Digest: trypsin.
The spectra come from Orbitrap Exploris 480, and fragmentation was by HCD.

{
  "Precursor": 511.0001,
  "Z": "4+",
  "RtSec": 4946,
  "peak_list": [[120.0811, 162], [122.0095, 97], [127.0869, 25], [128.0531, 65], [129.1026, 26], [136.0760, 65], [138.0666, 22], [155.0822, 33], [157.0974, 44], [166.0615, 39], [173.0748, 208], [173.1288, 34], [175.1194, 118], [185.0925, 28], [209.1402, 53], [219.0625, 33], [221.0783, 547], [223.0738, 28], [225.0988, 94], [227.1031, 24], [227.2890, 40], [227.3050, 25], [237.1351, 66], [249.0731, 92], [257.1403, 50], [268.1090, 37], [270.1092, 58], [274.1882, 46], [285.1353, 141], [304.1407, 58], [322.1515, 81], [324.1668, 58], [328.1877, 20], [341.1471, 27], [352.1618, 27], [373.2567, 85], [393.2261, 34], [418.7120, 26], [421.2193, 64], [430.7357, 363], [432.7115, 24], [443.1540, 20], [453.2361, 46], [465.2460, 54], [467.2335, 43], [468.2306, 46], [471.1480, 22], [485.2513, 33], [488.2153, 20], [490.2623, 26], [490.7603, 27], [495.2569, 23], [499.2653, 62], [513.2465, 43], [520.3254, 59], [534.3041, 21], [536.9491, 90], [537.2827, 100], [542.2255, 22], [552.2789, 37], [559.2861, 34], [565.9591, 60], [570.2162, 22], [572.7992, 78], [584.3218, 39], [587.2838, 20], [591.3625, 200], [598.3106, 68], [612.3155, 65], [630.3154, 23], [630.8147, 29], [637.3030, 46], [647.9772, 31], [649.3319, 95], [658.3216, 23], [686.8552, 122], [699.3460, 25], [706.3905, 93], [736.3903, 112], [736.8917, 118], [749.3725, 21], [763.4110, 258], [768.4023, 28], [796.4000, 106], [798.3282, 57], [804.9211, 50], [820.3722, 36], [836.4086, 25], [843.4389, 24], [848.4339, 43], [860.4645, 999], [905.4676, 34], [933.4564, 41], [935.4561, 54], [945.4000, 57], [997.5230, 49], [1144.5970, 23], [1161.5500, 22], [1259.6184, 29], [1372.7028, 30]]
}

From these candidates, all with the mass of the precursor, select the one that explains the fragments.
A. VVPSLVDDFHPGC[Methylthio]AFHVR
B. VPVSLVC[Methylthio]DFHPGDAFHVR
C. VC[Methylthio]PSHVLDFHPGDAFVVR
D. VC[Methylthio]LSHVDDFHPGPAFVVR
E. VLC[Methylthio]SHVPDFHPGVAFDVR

C fits best. How many b and y ions match? 3 for A, 3 for B, 26 for C, 8 for D and 13 for E.

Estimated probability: 0.99
Matched peaks: y8 at 860.4645, a2 at 221.0783, y8++ at 430.7357, y7 at 763.4110, y5 at 591.3625, Imm-F at 120.0811, internal-FH at 285.1353, y12++ at 686.8552, y13++ isotope at 736.8917, y1 at 175.1194, y13++ at 736.3903, y14-NH3++ at 796.4000, y14+++ isotope at 537.2827, internal-PSHVLD at 649.3319, internal-SH at 225.0988, y6 at 706.3905, b2 at 249.0731, y14+++ at 536.9491, y3 at 373.2567, internal-PSH at 322.1515, y10++ at 572.7992, y16+++ at 598.3106, internal-HV at 237.1351, internal-PSHV at 421.2193, y9++ at 499.2653, y15+++ at 565.9591, y4 at 520.3254, internal-PGD at 270.1092, internal-PSH-H2O at 304.1407, internal-SHV at 324.1668, internal-HVLD at 465.2460, internal-HV-CO at 209.1402, internal-FH-CO at 257.1403, y14++ at 804.9211, y9 at 997.5230, y2 at 274.1882, internal-PS-CO at 157.0974, y15++ at 848.4339, internal-LDFH at 513.2465, internal-PG at 155.0822, y17+++ at 647.9772, y12 at 1372.7028, y11++ isotope at 630.8147, y11 at 1259.6184, internal-PS at 185.0925, internal-PGDA at 341.1471, y9-H2O++ isotope at 490.7603, y9-H2O++ at 490.2623, internal-PG-CO at 127.0869, y8-NH3 at 843.4389, y10 at 1144.5970, y11++ at 630.3154, internal-C[Methylthio]PSH at 471.1480, b5 at 570.2162, a5 at 542.2255, internal-PSHVL at 534.3041, internal-VLD at 328.1877, internal-PGDAF at 488.2153, internal-PGDAFV at 587.2838